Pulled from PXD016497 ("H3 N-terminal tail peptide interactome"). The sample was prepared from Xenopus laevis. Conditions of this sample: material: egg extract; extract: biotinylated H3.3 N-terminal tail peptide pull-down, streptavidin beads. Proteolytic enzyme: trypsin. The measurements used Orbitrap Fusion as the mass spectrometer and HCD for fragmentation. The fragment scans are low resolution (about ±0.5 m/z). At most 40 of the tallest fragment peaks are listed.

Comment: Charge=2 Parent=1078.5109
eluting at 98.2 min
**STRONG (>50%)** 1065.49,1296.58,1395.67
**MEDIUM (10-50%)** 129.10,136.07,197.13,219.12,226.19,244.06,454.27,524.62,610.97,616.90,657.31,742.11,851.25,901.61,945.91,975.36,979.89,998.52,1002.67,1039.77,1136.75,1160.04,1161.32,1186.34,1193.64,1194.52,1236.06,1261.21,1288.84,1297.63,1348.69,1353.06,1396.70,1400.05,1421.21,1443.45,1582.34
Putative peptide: MNADTEVVCGAPAIYLDFAR 0.90
PTMs: none
Chemical formula: C94H146N24O30S2
Precursor mass error: -0.3 ppm
Intensity explained: 36%
Backbone bonds with an ion: 5 of 19
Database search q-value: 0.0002
From protein: Triosephosphate isomerase (tpi1, Q7ZWN5)
Protein positions: 33-52
Taxon: Xenopus laevis
Neutral mass: 2155.007 Da
Explained peaks: Imm-Y 136.07, y(9)+ 1065.49, y(10)+ 1136.75, y(11)+ 1193.64, y(11)+ iso1 1194.52, y(12)+ 1296.58, y(12)+ iso1 1297.63, y(13)+ 1395.67, y(13)+ iso1 1396.70